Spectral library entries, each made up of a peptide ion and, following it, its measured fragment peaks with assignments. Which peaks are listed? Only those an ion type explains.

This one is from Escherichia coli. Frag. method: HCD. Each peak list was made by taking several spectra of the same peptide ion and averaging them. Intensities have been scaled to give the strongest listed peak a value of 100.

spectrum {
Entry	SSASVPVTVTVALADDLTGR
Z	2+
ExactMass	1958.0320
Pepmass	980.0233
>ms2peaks
(147.077 2) "a2+"
(157.062 4) "b2-H2O+"
(169.098 2) "SV-H2O internal"
(175.072 8) "b2+"
(175.120 5) "y1+"
(187.108 3) "SV internal"
(215.140 3) "LT internal"
(228.099 16) "b3-H2O+"
(229.120 3) "DL internal"
(232.141 3) "y2+"
(246.109 6) "b3+"
(280.166 5) "PVT-H2O internal"
(298.177 8) "PVT internal"
(300.157 5) "LAD internal"
(315.131 50) "b4-H2O+"
(333.142 12) "b4+"
(333.188 2) "y3+"
(404.216 6) "a5+"
(414.200 20) "b5-H2O+"
(432.210 4) "b5+"
(446.275 11) "y4+"
(561.300 12) "y5+"
(676.329 6) "y6+"
(747.365 11) "y7+"
(755.417 2) "y15-H2O++"
(764.427 3) "y15++"
(860.450 11) "y8+"
(931.489 21) "y9+"
(1030.559 9) "y10+"
(1131.605 23) "y11+"
(1230.674 9) "y12+"
(1331.724 15) "y13+"
(1430.788 4) "y14+"
(1509.823 2) "y15-H2O+"
(1527.846 100) "y15+"
}
Certainty: secure

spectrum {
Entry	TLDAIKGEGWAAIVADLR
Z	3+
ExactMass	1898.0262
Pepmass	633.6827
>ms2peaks
(102.056 4) "imm(E)"
(143.118 6) "VA-CO internal"
(157.134 15) "AI-CO internal"
(158.093 4) "y1-NH3+"
(159.092 22) "imm(W)"
(171.113 3) "VA internal"
(175.120 18) "y1+"
(185.129 8) "AI internal"
(185.165 9) "IV-CO internal"
(187.145 86) "a2+"
(213.160 5) "IV internal"
(215.140 27) "b2+"
(271.177 5) "y2-NH3+"
(286.141 4) "VAD internal"
(288.204 100) "y2+"
(330.167 12) "b3+"
(383.194 4) "b4-H2O+"
(401.204 12) "b4+"
(403.231 8) "y3+"
(474.269 28) "y4+"
(514.289 4) "b5+"
(571.798 6) "b11++"
(573.337 65) "y5+"
(686.422 33) "y6+"
(693.383 6) "y13++"
(757.459 35) "y7+"
(828.501 17) "y8+"
(842.959 5) "y16++"
(885.471 6) "b9+"
(1142.588 4) "b11+"
(1213.625 9) "b12+"
(1257.662 13) "y12+"
}
Certainty: secure

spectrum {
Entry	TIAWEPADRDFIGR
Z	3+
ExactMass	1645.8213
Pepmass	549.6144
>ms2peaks
(120.081 16) "imm(F)"
(143.118 5) "IG-CO internal"
(157.133 2) "IA-CO internal"
(158.092 2) "y1-NH3+"
(159.092 7) "imm(W)"
(171.112 1) "IG internal"
(175.119 10) "y1+"
(185.128 2) "IA internal"
(187.144 100) "a2+"
(197.128 2) "b2-H2O+"
(215.114 2) "y2-NH3+"
(215.139 21) "b2+"
(230.129 6) "AW-CO internal"
(232.140 2) "y2+"
(258.124 11) "AW internal"
(286.176 3) "b3+"
(316.129 2) "WE internal"
(345.224 1) "y3+"
(382.214 8) "y6++"
(492.292 9) "y4+"
(515.258 4) "y9-NH3++"
(523.772 25) "y9++"
(579.287 2) "y10-H2O++"
(588.293 7) "y10++"
(607.320 2) "y5+"
(681.333 16) "y11++"
(716.851 63) "y12++"
(763.420 1) "y6+"
(773.396 2) "y13++"
(932.456 1) "y8-NH3+"
(1029.509 7) "y9-NH3+"
(1158.553 1) "y10-NH3+"
}
Certainty: secure